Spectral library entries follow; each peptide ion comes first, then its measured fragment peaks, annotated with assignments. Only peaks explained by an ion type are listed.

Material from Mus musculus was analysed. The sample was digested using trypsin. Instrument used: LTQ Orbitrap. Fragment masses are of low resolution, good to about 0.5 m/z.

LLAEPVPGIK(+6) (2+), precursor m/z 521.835
mass: 199.25; height: 13; assignment: a2,
mass: 227.19; height: 23; assignment: b2,
mass: 298.25; height: 8; assignment: b3,
mass: 308.75; height: 3; assignment: y6^2,
mass: 399.02; height: 8; assignment: a4,
mass: 420.27; height: 14; assignment: y4,
mass: 427.12; height: 29; assignment: b4,
mass: 428.09; height: 2; assignment: b4 iso1,
mass: 512.47; height: 13; assignment: parent-H2O^2,
mass: 616.26; height: 78; assignment: y6,
mass: 617.21; height: 3; assignment: y6 iso1,
mass: 623.15; height: 13; assignment: b6,
mass: 727.27; height: 2; assignment: y7-H2O,
mass: 745.24; height: 21; assignment: y7,
mass: 798.35; height: 2; assignment: y8-H2O,
mass: 816.35; height: 100; assignment: y8,
mass: 817.32; height: 5; assignment: y8 iso1,
mass: 890.42; height: 3; assignment: b9
Estimated confidence: confident

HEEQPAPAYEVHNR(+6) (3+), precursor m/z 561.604
mass: 266.19; height: 4; assignment: y4^2,
mass: 267.16; height: 8; assignment: b2,
mass: 295.25; height: 6; assignment: y2,
mass: 311.05; height: 11; assignment: b5^2,
mass: 346.72; height: 10; assignment: b6^2,
mass: 395.23; height: 3; assignment: b7^2,
mass: 412.37; height: 8; assignment: y6^2,
mass: 432.27; height: 17; assignment: y3,
mass: 487.24; height: 5; assignment: y8-H2O^2,
mass: 496.42; height: 100; assignment: y8^2,
mass: 506.27; height: 3; assignment: b4-H2O,
mass: 512.37; height: 4; assignment: b9^2,
mass: 516.03; height: 11; assignment: y13^3,
mass: 524.21; height: 68; assignment: b4,
mass: 525.15; height: 31; assignment: b4 iso1,
mass: 531.35; height: 14; assignment: y4,
mass: 532.24; height: 5; assignment: y4 iso1,
mass: 576.93; height: 5; assignment: b10^2,
mass: 580.45; height: 18; assignment: y10^2,
mass: 644.49; height: 3; assignment: y11^2,
mass: 660.32; height: 15; assignment: y5,
mass: 674.27; height: 4; assignment: b6-H2O,
mass: 692.35; height: 50; assignment: b6,
mass: 693.31; height: 12; assignment: b6 iso1,
mass: 694.68; height: 9; assignment: b12^2,
mass: 700.04; height: 13; assignment: y12-H2O^2,
mass: 708.80; height: 10; assignment: y12^2,
mass: 751.84; height: 4; assignment: b13^2,
mass: 773.64; height: 13; assignment: y13^2,
mass: 823.39; height: 16; assignment: y6,
mass: 860.35; height: 12; assignment: b8,
mass: 861.41; height: 3; assignment: b8 iso1,
mass: 894.49; height: 7; assignment: y7,
mass: 991.47; height: 71; assignment: y8,
mass: 992.65; height: 14; assignment: y8 iso1,
mass: 1152.44; height: 4; assignment: b10,
mass: 1251.57; height: 3; assignment: b11
Estimated confidence: confident

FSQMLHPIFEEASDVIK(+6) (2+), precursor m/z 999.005
mass: 579.23; height: 3; assignment: a5,
mass: 607.26; height: 6; assignment: b5,
mass: 716.34; height: 13; assignment: a6,
mass: 726.36; height: 14; assignment: b6-H2O,
mass: 727.44; height: 6; assignment: b6-H2O iso1,
mass: 744.29; height: 47; assignment: b6,
mass: 745.37; height: 12; assignment: b6 iso1,
mass: 896.55; height: 4; assignment: y8,
mass: 954.32; height: 7; assignment: b8,
mass: 989.91; height: 5; assignment: parent-H2O^2,
mass: 1043.39; height: 8; assignment: y9,
mass: 1101.52; height: 7; assignment: b9,
mass: 1156.64; height: 4; assignment: y10,
mass: 1253.61; height: 100; assignment: y11,
mass: 1254.65; height: 46; assignment: y11 iso1,
mass: 1359.53; height: 5; assignment: b11,
mass: 1360.69; height: 3; assignment: b11 iso1,
mass: 1372.70; height: 4; assignment: y12-H2O,
mass: 1390.79; height: 43; assignment: y12,
mass: 1391.77; height: 24; assignment: y12 iso1,
mass: 1430.63; height: 4; assignment: b12,
mass: 1503.75; height: 8; assignment: y13,
mass: 1504.74; height: 5; assignment: y13 iso1,
mass: 1632.65; height: 6; assignment: b14,
mass: 1633.64; height: 5; assignment: b14 iso1,
mass: 1731.68; height: 6; assignment: b15,
mass: 1844.96; height: 6; assignment: b16,
mass: 1845.95; height: 5; assignment: b16 iso1
Estimated confidence: confident